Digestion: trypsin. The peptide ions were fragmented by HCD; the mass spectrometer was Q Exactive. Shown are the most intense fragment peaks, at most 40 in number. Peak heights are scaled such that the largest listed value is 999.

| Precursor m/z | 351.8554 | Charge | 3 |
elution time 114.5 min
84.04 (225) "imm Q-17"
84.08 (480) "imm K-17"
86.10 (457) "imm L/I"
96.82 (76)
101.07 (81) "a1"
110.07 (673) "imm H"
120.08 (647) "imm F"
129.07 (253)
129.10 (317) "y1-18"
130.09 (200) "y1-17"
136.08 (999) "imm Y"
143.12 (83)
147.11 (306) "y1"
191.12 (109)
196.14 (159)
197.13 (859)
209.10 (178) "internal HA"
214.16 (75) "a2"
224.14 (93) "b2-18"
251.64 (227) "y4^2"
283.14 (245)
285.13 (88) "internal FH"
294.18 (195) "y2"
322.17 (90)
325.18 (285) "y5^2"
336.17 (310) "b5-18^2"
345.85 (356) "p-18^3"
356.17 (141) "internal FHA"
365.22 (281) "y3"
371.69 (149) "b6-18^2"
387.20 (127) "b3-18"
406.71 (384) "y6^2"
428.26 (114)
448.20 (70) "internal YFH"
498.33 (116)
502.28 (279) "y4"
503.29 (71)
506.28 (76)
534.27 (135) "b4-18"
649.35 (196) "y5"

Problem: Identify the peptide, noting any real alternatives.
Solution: QIYFHAFK
Conf.: 99%